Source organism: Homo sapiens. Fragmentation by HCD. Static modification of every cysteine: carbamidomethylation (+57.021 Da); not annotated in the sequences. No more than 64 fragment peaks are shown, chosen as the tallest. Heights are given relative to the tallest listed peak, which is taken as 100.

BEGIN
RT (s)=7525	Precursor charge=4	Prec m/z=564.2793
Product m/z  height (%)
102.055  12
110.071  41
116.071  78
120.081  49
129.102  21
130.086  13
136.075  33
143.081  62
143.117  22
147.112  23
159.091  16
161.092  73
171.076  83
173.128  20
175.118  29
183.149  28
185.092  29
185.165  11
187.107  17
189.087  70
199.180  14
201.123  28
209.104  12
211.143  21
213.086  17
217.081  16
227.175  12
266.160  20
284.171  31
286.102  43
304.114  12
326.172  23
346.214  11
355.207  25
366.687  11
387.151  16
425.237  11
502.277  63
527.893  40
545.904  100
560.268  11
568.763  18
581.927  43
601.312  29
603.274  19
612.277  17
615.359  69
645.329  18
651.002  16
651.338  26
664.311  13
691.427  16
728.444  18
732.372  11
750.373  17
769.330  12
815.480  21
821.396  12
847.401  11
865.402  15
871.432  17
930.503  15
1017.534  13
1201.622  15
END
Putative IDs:
* STDPLVDHTSPSSDSLLFAHK (prob. 99%)
Modifications: none
Theoretical neutral mass: 2253.0913 Da
Cleavages seen: 14 of 20
Source protein: DNA-dependent protein kinase catalytic subunit (PRKDC, P78527)
Residues: 2663-2683
Species: Homo sapiens
Precursor neutral mass: 2253.088 Da
Order not fixed by the main ion series: S1-T2, P4-V6, D7-H8, T9-S10, P11-S12
Marked peaks:
147.112,y1
284.171,y2
355.207,y3
502.277,y4
615.359,y5
728.444,y6
815.480,y7
930.503,y8
1017.534,y9
1201.622,y11
601.312,y11(2+)
821.396,y15(2+)
651.002,y18(3+)
189.087,b2
304.114,b3
865.402,b8
129.102,y1-H2O
130.086,y1-NH3
266.160,y2-H2O
171.076,b2-H2O
286.102,b3-H2O
847.401,b8-H2O
161.092,a2
173.128,internal SL-CO
183.149,internal PL-CO
185.092,internal SP
199.180,internal LL-CO
201.123,internal SL
209.104,internal AH
211.143,internal PL
213.086,internal DP
217.081,internal TD
227.175,internal LL
326.172,internal DPL
387.151,internal PSSD
425.237,internal DPLV
110.071,imm. H
120.081,imm. F
651.338,y18(3+) 13C